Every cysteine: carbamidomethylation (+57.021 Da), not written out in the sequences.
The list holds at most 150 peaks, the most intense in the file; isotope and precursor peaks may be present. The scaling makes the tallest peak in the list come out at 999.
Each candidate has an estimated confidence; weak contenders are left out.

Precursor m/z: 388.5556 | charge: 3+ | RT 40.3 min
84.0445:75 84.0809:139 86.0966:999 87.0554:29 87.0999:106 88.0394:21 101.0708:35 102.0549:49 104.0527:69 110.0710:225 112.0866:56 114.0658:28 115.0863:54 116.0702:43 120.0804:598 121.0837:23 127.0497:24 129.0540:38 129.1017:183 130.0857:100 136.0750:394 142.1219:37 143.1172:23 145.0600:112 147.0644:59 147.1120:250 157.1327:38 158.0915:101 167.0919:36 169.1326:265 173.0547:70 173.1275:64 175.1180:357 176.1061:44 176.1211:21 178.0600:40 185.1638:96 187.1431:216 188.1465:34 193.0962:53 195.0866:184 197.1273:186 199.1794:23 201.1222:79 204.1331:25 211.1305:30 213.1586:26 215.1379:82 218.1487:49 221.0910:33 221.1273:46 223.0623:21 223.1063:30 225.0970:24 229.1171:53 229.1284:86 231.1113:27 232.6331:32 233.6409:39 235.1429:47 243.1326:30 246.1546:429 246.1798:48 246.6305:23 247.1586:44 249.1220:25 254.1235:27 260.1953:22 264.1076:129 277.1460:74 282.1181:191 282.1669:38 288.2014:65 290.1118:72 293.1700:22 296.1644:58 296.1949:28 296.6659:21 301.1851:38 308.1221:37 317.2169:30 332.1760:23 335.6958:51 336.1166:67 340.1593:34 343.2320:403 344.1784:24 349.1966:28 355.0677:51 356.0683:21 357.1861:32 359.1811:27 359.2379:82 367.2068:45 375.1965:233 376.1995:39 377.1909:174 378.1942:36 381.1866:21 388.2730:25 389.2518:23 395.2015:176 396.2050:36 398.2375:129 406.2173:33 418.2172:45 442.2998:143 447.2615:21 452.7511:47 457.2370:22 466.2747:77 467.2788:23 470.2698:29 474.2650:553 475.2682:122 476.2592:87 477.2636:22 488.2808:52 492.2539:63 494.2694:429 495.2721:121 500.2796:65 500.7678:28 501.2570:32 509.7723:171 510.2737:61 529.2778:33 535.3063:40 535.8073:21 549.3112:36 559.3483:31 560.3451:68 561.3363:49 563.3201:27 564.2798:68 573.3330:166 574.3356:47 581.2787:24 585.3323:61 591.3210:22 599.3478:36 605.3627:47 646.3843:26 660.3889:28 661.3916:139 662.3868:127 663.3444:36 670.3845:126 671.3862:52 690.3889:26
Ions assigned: 175.12: y1 +R, 246.15: y2 +A, 375.20: y3 +E, 474.27: y4 +V, 573.33: y5 +V, 670.38: y6 +P, 335.70: y6++, 195.09: b2 +GH, 282.12: b3 +S, 395.20: b4 +I, 494.27: b5 +V, 591.32: b6 +P, 296.16: b6++, 690.39: b7 +V, 158.09: y1-NH3, 229.13: y2-NH3, 357.19: y3-H2O, 457.24: y4-NH3, 264.11: b3-H2O, 377.19: b4-H2O, 476.26: b5-H2O, 167.09: a2, 254.12: a3, 367.21: a4, 466.27: a5, 169.13: internal-VP-CO, 173.13: internal-SI-CO, 185.16: internal-IV-CO, 197.13: internal-VP, 201.12: internal-SI, 213.16: internal-IV, 225.10: internal-HS, 229.12: internal-VE, 296.19: internal-VPV, 84.04: E-H2O immonium, 86.10: L/I immonium, 102.05: E immonium, 110.07: H immonium, 112.09: R-NH3 immonium, 87.10: L/I immonium 13C, 176.12: y1 13C, 247.16: y2 13C, 296.67: b6++ 13C, 376.20: y3 13C, 378.19: b4-H2O 13C, 396.21: b4 13C, 467.28: a5 13C, 475.27: y4 13C, 477.26: b5-H2O 13C, 495.27: b5 13C, 574.34: y5 13C, 671.39: y6 13C
Proposed peptides: {"GHSIVPVVEAR": 0.99}
Modifications: none
Formula: C51H86N16O15
Mass error: -0.8 ppm
Matched intensity: 51%
Bonds covered: 9 of 10
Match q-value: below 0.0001
Organism: Sparus aurata
Precursor neutral mass: 1162.645 Da
Further peaks fit a co-eluting peptide: FNRYPEALR, charge 3, m/z 389.21; its peaks: 288.20: y2, 359.24: y3, 418.22: b3, 488.28: y4, 581.28: b4, 585.33: y5

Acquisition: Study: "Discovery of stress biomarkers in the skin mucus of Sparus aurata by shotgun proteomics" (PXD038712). Sample species: Sparus aurata. Conditions of this sample: material: skin mucus; treatment: hypoxia. Cleaved with trypsin. Instrument of acquisition: Q Exactive.